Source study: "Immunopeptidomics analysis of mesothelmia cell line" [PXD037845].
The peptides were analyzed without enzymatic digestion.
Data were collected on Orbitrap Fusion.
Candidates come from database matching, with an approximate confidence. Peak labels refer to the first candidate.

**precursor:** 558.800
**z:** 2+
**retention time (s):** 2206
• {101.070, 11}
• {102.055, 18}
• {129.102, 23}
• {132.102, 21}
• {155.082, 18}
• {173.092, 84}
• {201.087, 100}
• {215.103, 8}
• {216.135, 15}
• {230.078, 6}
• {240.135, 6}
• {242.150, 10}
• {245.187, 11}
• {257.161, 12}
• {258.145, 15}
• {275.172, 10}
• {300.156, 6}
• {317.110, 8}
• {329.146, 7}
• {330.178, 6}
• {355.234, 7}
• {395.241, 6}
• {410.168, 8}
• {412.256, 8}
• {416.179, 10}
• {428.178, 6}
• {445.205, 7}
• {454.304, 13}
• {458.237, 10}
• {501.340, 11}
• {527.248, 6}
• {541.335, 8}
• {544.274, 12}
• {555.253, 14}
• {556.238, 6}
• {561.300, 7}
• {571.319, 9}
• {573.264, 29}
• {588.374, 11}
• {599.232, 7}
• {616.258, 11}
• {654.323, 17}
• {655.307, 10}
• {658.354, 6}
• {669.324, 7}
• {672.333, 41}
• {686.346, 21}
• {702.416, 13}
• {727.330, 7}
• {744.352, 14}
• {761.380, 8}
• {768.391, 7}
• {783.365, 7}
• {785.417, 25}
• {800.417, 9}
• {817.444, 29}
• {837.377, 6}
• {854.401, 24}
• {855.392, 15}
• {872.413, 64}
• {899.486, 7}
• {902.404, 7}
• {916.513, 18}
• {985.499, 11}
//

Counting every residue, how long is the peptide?
The peptide is 10 residues long.

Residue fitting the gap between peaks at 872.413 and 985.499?
Spacing 113.086 -> leucine or isoleucine (L/I), residue mass 113.084.

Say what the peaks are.
| m/z | ion |
|---|---|
| 101.070 | imm. Q |
| 102.055 | imm. E |
| 132.102 | y1 |
| 173.092 | a2 |
| 201.087 | b2 |
| 215.103 | int. VD |
| 216.135 | int. SK |
| 230.078 | int. DN |
| 242.150 | int. QL |
| 245.187 | y2 |
| 257.161 | int. KQ |
| 300.156 | b3 |
| 317.110 | int. DNS |
| 329.146 | int. VDN |
| 330.178 | int. NSK |
| 355.234 | y3-H2O |
| 416.179 | int. VDNS |
| 445.205 | int. DNSK |
| 458.237 | int. NSKQ |
| 501.340 | y4 |
| 588.374 | y5 |
| 599.232 | b6-NH3 |
| 616.258 | b6 |
| 702.416 | y6 |
| 727.330 | b7-NH3 |
| 744.352 | b7 |
| 800.417 | y7-NH3 |
| 817.444 | y7 |
| 854.401 | b8-H2O |
| 855.392 | b8-NH3 |
| 872.413 | b8 |
| 899.486 | y8-NH3 |
| 916.513 | y8 |
| 985.499 | b9 |

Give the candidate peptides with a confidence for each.
1. AEVDNSKQLI	99%